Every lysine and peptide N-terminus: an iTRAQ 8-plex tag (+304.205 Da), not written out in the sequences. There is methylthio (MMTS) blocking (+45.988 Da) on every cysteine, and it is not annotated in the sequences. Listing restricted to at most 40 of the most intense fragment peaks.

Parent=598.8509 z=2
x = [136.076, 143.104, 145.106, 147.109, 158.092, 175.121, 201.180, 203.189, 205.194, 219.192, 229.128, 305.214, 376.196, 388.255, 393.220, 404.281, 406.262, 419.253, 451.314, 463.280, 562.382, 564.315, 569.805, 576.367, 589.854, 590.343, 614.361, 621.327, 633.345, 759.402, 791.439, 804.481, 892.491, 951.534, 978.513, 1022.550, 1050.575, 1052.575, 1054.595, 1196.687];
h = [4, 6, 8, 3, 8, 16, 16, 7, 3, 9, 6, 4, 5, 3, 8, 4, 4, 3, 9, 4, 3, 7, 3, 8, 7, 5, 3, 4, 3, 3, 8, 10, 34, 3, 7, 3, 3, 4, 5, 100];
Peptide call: TGLVEFAR
Assignment confidence: 0.99
Elemental formula: C47[13C]7H89N14[15N]O15 | Precursor error: +0.4 ppm | Intensity explained: 56% | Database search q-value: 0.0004 | Protein's organism: Homo sapiens | Observed mass: 1195.687 Da | Residues the ladder does not order: V4-E5
Assignments:
ion	m/z
y1 +R	175.121
y3 +FA	393.220
y5 +VE	621.327
y7 +GL	791.439
b1 +T	406.262
b2 +G	463.280
b3 +L	576.367
b5 +VE	804.481
b6 +F	951.534
y1-NH3	158.092
y2-NH3	229.128
y3-NH3	376.196
precursor-H2O++	589.854
precursor-NH3++	590.343
precursor	1196.687
tag ion	305.214

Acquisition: Derived from Homo sapiens. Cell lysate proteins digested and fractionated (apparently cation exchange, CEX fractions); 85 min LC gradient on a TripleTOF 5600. The sample: strain: Calu-3; material: cells. Protease: trypsin. The data come from TripleTOF 5600.